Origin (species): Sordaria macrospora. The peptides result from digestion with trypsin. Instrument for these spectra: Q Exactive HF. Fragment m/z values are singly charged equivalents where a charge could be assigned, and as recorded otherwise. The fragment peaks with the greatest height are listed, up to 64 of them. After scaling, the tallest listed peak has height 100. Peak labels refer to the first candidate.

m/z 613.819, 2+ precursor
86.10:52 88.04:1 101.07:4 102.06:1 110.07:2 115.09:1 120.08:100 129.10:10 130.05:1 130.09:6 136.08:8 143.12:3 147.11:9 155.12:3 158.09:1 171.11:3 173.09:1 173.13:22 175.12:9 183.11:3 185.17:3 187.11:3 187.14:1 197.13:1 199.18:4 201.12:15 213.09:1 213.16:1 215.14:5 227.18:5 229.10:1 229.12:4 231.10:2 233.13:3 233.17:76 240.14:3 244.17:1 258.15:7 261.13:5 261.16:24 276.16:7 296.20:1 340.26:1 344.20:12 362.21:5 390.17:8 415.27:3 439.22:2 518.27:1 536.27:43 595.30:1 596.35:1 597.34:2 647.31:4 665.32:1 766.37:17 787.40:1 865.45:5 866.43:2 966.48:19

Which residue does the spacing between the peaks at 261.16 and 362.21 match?
Here the gap is 101.05, a match for threonine (T) with its residue mass of 101.05.

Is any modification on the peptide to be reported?
Modifications to report: none.

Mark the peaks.
86.10 = immonium L/I, 102.06 = immonium E, 120.08 = immonium F, 129.10 = y1-H2O+, 130.09 = y1-NH3+, 136.08 = immonium Y, 147.11 = y1+, 173.13 = internal TV-CO, 183.11 = internal TV-H2O, 187.14 = internal LT-CO, 197.13 = internal LT-H2O, 201.12 = internal TV, 213.09 = internal TE-H2O, 215.14 = internal LT, 231.10 = internal TE, 233.17 = a2+, 258.15 = y2-H2O+, 261.13 = internal PY, 261.16 = b2+, 276.16 = y2+, 344.20 = b3-H2O+, 362.21 = b3+, 390.17 = internal EPY, 439.22 = y3+, 518.27 = y4-H2O+, 536.27 = y4+, 647.31 = y5-H2O+, 665.32 = y5+, 766.37 = y6+, 966.48 = y8+

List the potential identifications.
- FLTVTEPYEK [0.99]

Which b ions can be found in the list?
b2 and b3.

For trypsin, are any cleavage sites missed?
There are none.

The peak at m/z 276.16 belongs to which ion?
m/z 276.16 is assigned as y2+, that is, the last 2 residues (EK), charge 1+.